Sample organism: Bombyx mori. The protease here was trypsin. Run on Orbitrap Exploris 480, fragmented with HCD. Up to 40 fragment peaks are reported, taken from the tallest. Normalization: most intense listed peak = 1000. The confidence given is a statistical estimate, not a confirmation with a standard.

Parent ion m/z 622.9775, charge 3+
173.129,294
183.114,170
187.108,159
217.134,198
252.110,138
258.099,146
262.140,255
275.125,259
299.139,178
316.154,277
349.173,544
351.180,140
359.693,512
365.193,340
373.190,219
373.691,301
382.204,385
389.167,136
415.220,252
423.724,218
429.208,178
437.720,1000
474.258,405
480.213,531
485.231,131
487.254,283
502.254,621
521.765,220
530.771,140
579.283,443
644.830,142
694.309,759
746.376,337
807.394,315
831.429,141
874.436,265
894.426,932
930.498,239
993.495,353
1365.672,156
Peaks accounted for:
* 262.140 = y2
* 349.173 = y3
* 480.213 = y4
* 579.283 = y5
* 694.309 = y6
* 807.394 = y7
* 894.426 = y8
* 993.495 = y9
* 1365.672 = y12
* 365.193 = b3
* 502.254 = b4
* 746.376 = b6
* 373.691 = b6++
* 874.436 = b7
* 437.720 = b7++
* 487.254 = b8++
* 530.771 = b9++
* 644.830 = b11++
* 485.231 = b4-NH3
* 429.208 = b7-NH3++
* 521.765 = b9-H2O++
* 474.258 = a4
* 187.108 = int VS
* 252.110 = int NH
* 275.125 = int HH
* 316.154 = int SID
* 373.190 = int PFQ
* 389.167 = int NHH
* 415.220 = int VSID
Leading candidate: LNHHPFQVSIDVMSDK 99%
Molecular formula: C82H127N23O25S
Monoisotopic mass: 1865.9094 Da
Bond coverage: 11 of 15
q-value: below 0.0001
Measured neutral mass: 1865.911 Da